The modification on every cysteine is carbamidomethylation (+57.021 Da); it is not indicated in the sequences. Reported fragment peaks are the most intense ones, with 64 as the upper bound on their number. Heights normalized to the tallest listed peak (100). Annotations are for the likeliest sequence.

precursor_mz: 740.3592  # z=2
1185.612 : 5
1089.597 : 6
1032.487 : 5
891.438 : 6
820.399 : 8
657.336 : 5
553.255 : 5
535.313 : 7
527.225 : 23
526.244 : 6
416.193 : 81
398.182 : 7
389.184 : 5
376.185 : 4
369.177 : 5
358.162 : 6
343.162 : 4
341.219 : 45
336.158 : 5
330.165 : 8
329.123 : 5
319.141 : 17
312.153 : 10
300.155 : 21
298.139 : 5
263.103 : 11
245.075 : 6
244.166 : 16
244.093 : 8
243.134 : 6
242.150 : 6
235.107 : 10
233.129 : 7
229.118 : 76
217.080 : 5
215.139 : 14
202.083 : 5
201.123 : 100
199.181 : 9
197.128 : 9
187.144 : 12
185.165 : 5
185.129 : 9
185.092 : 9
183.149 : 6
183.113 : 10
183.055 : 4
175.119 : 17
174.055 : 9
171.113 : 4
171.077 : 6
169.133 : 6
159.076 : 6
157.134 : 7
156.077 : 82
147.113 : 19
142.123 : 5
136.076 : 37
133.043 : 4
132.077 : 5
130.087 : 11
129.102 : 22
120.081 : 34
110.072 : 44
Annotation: 156.077 y1; 319.141 y2; 416.193 y3; 657.336 y5; 820.399 y6; 891.438 y7; 229.118 b2; 300.155 b3; 398.182 y3-H2O; 526.244 y4-H2O; 527.225 y4-NH3; 369.177 b4-H2O; 201.123 a2; 157.134 internal-LA-CO; 159.076 internal-AS; 185.129 internal-LA; 235.107 internal-AY; 242.150 internal-LQ; 336.158 internal-TAY; 389.184 internal-QPY; 110.072 imm. H; 136.076 imm. Y
Interpretation: DLASTTAYLQPYH - 0.99
Modified residues: none; Formula: C67H98N16O22; Theoretical neutral mass: 1478.7042 Da; Intensity explained: 59%; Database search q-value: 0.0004; Measured neutral mass: 1478.704 Da; Order not fixed by the main ion series: D1-L2, S4-T6, L9-Q10

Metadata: The study's record names Spodoptera frugiperda and Trichoplusia ni. Conditions of this sample: strain: Sf21; material: cells; extract: tryptic peptides, high pH reversed-phase prefractionated; method: MaxQuant Andromeda peak list, HCD FTMS. Peptides were produced with trypsin as the protease. Charge deconvolution was applied to those fragments whose charge was readable.